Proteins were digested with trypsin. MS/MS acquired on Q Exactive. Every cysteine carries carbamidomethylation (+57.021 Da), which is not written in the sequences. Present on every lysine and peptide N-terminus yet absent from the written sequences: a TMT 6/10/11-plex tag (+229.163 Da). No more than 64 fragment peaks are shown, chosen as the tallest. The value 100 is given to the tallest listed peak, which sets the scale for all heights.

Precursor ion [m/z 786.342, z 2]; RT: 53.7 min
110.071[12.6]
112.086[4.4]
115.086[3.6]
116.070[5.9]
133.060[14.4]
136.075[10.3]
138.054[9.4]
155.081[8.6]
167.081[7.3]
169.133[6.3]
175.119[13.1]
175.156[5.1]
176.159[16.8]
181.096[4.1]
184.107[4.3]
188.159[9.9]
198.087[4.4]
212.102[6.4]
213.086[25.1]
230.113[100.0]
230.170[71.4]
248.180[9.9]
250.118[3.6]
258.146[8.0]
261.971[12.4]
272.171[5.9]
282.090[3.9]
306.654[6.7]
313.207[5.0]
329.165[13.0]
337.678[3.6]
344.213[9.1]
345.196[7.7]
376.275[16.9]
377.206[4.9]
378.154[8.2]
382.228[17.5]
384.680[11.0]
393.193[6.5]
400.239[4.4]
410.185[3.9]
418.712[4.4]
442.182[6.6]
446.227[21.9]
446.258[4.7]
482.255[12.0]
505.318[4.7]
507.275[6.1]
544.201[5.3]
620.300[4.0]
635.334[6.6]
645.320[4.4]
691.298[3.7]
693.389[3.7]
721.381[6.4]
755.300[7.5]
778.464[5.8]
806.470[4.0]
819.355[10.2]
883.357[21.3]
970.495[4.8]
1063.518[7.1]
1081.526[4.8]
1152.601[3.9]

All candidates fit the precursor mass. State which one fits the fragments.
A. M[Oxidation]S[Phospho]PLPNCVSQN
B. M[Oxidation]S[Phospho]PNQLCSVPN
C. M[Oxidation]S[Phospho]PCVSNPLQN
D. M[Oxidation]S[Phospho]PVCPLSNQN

Answer: B
Totals of matched b and y ions: 3 for A, 6 for B, 3 for C and 3 for D.

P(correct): 99%
Marked peaks: 133.060 [y1] | 230.113 [y2] | 377.206 [b1] | 544.201 [b2] | 755.300 [b4] | 883.357 [b5] | 212.102 [y2-H2O] | 213.086 [y2-NH3] | 446.227 [b2-H3PO4] | 691.298 [b4-CH4SO] | 819.355 [b5-CH4SO] | 230.170 [intact tag]